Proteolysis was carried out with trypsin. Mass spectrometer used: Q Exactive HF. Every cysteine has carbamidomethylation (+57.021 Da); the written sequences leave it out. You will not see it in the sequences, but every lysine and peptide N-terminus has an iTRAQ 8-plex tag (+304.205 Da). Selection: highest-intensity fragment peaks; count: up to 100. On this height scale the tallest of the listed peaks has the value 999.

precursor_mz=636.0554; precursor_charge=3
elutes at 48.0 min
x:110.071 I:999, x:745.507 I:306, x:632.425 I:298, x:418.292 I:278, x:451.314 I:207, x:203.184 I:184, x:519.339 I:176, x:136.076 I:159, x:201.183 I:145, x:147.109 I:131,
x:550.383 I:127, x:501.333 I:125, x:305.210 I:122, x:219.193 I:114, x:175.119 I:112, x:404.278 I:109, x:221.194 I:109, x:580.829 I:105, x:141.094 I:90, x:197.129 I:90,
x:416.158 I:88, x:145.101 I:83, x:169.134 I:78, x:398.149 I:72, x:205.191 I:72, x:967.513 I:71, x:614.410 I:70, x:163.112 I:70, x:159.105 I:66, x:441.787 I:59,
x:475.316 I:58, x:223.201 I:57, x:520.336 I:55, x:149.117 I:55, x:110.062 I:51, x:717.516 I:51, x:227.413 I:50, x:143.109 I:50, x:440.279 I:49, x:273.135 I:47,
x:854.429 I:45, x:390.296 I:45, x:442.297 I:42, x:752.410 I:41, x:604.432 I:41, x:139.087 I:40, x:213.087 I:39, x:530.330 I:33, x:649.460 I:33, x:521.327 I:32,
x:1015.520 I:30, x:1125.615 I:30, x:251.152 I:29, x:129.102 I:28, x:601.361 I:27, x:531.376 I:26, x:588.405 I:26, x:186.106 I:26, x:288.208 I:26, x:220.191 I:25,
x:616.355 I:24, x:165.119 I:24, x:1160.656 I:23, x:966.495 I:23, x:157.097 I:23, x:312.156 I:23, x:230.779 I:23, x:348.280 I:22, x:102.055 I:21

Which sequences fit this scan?
1. LTLLHYDPVVK: 99%

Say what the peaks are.
m/z 110.071: immonium H
m/z 745.507: b4
m/z 632.425: b3
m/z 418.292: b1
m/z 451.314: y1
m/z 519.339: b2
m/z 136.076: immonium Y
m/z 550.383: y2
m/z 501.333: b2-H2O
m/z 305.210: tag ion
m/z 580.829: b7²⁺
m/z 197.129: internal-PV
m/z 169.134: internal-PV-CO
m/z 614.410: b3-H2O
m/z 441.787: b5²⁺
m/z 717.516: a4
m/z 390.296: a1
m/z 604.432: a3
m/z 213.087: internal-DP
m/z 1160.656: b7
m/z 312.156: internal-DPV

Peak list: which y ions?
y1 and y2.

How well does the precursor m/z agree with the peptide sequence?
That is an error of -5.5 ppm, since the calculated m/z is 636.0589.

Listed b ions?
b1, b2, b3, b4, b5 and b7.

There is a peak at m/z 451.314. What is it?
At m/z 451.314 the ion is y1, which denotes the last residue (K), charge 1+.